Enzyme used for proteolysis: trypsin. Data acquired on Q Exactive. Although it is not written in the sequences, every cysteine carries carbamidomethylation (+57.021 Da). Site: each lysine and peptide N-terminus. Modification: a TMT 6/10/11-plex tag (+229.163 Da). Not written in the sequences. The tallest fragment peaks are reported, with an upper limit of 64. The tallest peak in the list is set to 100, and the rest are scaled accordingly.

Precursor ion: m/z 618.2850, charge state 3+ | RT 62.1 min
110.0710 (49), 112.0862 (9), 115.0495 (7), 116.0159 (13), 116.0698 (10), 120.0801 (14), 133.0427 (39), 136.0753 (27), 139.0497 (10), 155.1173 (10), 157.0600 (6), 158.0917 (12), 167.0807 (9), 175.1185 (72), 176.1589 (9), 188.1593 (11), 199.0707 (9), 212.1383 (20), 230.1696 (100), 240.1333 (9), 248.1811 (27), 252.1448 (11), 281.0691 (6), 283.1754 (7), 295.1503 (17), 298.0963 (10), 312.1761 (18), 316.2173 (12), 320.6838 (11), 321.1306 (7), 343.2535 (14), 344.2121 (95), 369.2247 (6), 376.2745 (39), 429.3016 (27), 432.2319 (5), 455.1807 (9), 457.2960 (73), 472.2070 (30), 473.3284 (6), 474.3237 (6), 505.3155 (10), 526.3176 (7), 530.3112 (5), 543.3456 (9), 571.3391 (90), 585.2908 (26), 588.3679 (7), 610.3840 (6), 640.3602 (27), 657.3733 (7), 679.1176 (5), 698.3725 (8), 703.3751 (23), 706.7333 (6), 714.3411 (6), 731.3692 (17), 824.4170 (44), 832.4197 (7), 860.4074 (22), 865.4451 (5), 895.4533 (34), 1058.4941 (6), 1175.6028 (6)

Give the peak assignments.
[(175.1185, "y1"), (312.1761, "y2"), (472.2070, "y3"), (585.2908, "y4"), (698.3725, "y5"), (344.2121, "b1"), (457.2960, "b2"), (571.3391, "b3"), (731.3692, "b4"), (860.4074, "b5"), (158.0917, "y1-NH3"), (295.1503, "y2-NH3"), (455.1807, "y3-NH3"), (824.4170, "y7-H3PO4"), (895.4533, "y8-H3PO4"), (714.3411, "b4-NH3"), (316.2173, "a1"), (429.3016, "a2"), (543.3456, "a3"), (703.3751, "a4"), (832.4197, "a5"), (298.0963, "CH internal"), (110.0710, "immonium H"), (112.0862, "immonium R-NH3"), (133.0427, "immonium C(cam)"), (230.1696, "tag ion")]

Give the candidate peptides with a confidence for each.
NLNCEAGS[+79.9663]LLCHR
ID confidence: 99%

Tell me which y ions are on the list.
y1, y2, y3, y4 and y5.

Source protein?
Dual specificity testis-specific protein kinase 1 (TESK1, Q15569), residues 596 to 608.